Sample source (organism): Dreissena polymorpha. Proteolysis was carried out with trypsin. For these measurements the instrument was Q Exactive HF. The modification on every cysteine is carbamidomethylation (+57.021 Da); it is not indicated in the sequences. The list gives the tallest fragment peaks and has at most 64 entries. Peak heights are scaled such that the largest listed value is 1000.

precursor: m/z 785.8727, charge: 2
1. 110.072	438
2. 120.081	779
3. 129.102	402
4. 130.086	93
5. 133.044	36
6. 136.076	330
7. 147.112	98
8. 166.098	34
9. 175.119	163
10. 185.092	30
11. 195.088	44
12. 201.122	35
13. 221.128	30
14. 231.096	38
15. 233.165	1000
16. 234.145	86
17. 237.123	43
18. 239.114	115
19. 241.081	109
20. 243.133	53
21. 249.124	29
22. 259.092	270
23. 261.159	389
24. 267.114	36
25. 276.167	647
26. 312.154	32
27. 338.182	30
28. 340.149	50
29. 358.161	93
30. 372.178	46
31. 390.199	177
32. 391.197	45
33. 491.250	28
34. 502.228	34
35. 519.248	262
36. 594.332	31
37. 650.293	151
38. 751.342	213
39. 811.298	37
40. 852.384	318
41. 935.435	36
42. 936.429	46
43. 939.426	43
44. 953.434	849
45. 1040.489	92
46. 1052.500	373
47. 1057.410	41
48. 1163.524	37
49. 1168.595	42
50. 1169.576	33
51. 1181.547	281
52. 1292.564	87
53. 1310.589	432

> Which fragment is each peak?
120.081 imm. F; 175.119 y1+; 201.122 internal VT; 231.096 internal EE-CO; 233.165 a2+; 241.081 internal EE-H2O; 243.133 internal IE; 259.092 internal EE; 261.159 b2+; 276.167 y2+; 340.149 internal EEV-H2O; 358.161 internal EEV; 372.178 internal IEE; 390.199 b3+; 391.197 y3+; 491.250 a4+; 502.228 y4-NH3+; 519.248 b4+; 650.293 y5+; 751.342 y6+; 852.384 y7+; 935.435 y8-H2O+; 953.434 y8+; 1052.500 b9+; 1163.524 b10-NH3+; 1181.547 y10+; 1292.564 y11-H2O+; 1310.589 y11+

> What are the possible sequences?
FIEEVTTTMQDTR
P(correct): 99%